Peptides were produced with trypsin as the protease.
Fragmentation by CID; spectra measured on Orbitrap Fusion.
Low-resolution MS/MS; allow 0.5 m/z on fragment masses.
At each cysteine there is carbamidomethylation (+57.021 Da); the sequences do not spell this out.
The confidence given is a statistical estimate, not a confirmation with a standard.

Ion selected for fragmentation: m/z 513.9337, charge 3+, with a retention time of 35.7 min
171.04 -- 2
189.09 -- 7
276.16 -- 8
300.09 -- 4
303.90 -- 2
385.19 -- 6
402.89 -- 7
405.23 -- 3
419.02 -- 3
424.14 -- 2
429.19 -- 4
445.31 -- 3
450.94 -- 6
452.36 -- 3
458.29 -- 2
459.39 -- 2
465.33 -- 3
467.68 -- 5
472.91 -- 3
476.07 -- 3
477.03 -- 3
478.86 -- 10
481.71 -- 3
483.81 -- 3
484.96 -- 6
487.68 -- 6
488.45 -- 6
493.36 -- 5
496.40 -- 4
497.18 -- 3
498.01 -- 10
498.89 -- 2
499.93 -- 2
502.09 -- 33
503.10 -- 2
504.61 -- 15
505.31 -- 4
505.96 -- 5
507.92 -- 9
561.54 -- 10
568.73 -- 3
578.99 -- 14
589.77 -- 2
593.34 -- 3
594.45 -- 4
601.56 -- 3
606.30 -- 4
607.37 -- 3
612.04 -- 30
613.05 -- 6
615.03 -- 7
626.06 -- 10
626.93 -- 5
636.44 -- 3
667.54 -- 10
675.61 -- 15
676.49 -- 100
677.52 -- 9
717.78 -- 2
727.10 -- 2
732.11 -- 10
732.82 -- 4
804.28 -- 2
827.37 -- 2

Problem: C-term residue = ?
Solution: Arginine (R)

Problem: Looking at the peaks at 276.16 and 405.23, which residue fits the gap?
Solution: The match is glutamate (E): gap 129.07, residue mass 129.04.

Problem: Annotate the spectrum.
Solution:
| m/z | ion |
|---|---|
| 276.16 | y2 |
| 405.23 | y3 |
| 804.28 | y7 |
| 452.36 | y8 2+ |
| 561.54 | y10 2+ |
| 612.04 | y11 2+ |
| 676.49 | y12 2+ |
| 189.09 | b2 |
| 478.86 | y9-H2O 2+ |
| 667.54 | y12-H2O 2+ |
| 300.09 | b3-H2O |
| 507.92 | parent-H2O 3+ |

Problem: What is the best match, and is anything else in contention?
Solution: STETFAVGDKVETR
Estimated confidence: 99%

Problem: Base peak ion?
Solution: The annotation at m/z 676.49 is y12 2+, which stands for the last 12 residues (ETFAVGDKVETR), charge 2+.

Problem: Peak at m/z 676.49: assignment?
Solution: m/z 676.49 corresponds to y12 2+, i.e. the last 12 residues (ETFAVGDKVETR), charge 2+.